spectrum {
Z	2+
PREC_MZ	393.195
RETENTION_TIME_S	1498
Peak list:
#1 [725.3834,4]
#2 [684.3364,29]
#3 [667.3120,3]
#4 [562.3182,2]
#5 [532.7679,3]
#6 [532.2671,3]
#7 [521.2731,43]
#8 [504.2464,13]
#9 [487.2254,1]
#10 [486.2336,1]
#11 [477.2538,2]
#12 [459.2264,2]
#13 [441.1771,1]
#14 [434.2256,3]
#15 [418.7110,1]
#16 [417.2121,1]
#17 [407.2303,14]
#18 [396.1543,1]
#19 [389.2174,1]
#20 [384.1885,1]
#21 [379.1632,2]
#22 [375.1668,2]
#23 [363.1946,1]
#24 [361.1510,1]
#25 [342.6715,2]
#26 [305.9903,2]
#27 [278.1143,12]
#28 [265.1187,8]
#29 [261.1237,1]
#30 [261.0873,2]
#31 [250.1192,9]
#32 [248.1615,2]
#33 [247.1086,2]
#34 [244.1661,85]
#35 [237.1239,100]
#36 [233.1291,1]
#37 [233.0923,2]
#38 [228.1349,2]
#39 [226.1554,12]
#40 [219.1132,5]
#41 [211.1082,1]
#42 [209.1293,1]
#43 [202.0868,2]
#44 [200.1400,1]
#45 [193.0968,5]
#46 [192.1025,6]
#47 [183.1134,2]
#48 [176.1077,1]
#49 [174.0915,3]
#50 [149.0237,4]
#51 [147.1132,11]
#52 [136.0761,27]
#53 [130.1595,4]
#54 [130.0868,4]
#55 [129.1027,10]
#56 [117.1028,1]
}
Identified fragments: y1-H2O at 129.1027 | y1-NH3 at 130.0868 | immonium Y at 136.0761 | y1 at 147.1132 | y2-H2O at 226.1554 | internal YP-CO at 233.1291 | a2 at 237.1239 | y2 at 244.1661 | b2-H2O at 247.1086 | internal YN-CO at 250.1192 | internal YP at 261.1237 | b2 at 265.1187 | internal YN at 278.1143 | y5^2+ at 342.6715 | b3-H2O at 361.1510 | internal NYP at 375.1668 | b3 at 379.1632 | prec-H2O^2+ at 384.1885 | y3-H2O at 389.2174 | y3 at 407.2303 | internal YNY at 441.1771 | y4-NH3 at 504.2464 | y4 at 521.2731 | y5-NH3 at 667.3120 | y5 at 684.3364
Leading candidate: TYNYPK
Confidence in the match: 0.99
Calculated monoisotopic mass: 784.3756 Da | Intensity explained: 84% | Bond coverage: 5 of 5 | Protein: Cyclin-dependent kinase 16 (CDK16, Q00536) | Observed mass: 784.375 Da

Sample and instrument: This one is from Homo sapiens. Digestion enzyme: trypsin. The peptide ions were fragmented by HCD.